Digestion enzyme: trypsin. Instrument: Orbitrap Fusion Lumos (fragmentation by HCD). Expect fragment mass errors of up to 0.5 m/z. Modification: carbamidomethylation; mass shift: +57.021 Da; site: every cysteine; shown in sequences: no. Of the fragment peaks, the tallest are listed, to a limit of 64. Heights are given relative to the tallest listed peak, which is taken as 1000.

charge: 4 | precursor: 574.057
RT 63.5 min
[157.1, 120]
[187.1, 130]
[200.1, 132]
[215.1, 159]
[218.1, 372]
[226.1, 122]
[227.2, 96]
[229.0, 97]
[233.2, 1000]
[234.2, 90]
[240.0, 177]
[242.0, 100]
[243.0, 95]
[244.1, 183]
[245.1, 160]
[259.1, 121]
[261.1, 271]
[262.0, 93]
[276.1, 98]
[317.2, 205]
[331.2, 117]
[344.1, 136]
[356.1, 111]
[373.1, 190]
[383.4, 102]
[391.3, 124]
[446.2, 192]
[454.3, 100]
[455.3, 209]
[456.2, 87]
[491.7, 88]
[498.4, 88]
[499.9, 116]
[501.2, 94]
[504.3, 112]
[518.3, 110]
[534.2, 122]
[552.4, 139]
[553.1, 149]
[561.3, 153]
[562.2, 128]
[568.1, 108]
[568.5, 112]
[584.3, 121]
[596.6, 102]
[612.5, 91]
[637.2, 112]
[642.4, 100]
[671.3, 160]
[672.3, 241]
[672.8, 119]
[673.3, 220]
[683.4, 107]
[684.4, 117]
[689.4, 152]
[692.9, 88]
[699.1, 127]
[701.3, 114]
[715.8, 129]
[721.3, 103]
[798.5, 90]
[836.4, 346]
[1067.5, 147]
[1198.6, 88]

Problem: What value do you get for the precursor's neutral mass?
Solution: The expression (m/z − 1.00728) × 4 evaluates to 2292.199 Da.

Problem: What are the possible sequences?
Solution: FIEQEKAKLEQLFQDEVAK
Confidence in the match: 99%

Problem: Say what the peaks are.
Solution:
mz,ion
218.1,y2 +AK
317.2,y3 +V
446.2,y4 +E
561.3,y5 +D
689.4,y6 +Q
836.4,y7 +F
261.1,b2 +FI
518.3,b4 +EQ
671.3,y6-H2O
672.3,y6-NH3
1198.6,b10-H2O
233.2,a2

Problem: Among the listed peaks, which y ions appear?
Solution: y2, y3, y4, y5, y6 and y7.

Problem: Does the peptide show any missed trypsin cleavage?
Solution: Missed cleavages: 2; C-terminal to K6 and K8.